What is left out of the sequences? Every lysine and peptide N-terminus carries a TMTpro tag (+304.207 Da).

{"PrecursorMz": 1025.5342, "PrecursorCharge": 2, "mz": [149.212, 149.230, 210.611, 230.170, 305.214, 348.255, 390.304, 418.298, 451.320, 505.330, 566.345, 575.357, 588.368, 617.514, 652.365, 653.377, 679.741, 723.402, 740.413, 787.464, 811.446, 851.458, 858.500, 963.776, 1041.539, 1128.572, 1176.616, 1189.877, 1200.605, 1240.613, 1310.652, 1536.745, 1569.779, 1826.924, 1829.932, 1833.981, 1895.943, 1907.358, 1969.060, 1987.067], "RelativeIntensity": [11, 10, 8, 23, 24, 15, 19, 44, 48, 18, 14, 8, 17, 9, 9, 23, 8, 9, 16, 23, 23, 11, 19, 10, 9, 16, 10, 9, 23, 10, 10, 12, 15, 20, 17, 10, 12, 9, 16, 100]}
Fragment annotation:
  451.320 y_1 +K
  566.345 y_2 +D
  653.377 y_3 +S
  740.413 y_4 +S
  811.446 y_5 +A
  1041.539 y_7 +TE
  1128.572 y_8 +S
  418.298 b_1 +L
  505.330 b_2 +S
  652.365 b_3 +M[+15.9949]
  723.402 b_4 +A
  851.458 b_5 +Q
  1310.652 b_10
  588.368 b_3-CH4SO
  787.464 b_5-CH4SO
  858.500 b_6-CH4SO
  390.304 a_1
  305.214 cleaved tag
ID: LSM[+15.9949]AQASTEASSDK (prob. 0.99)
Modifications: oxidation on M3; Elemental formula: C72[13C]14H146N18[15N]4O32S; Monoisotopic mass: 2049.0545 Da; Error: -0.3 ppm; Bond coverage: 12 of 13; Protein's organism: Mus musculus

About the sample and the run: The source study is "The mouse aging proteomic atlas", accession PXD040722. The origin of the sample is Mus musculus. The sample: strain: C57BL/6J; genotype: wild type; mixed in run: ages 6, 15, 24 and 30 months. The proteins were cleaved with trypsin. Instrument = Orbitrap Fusion Lumos.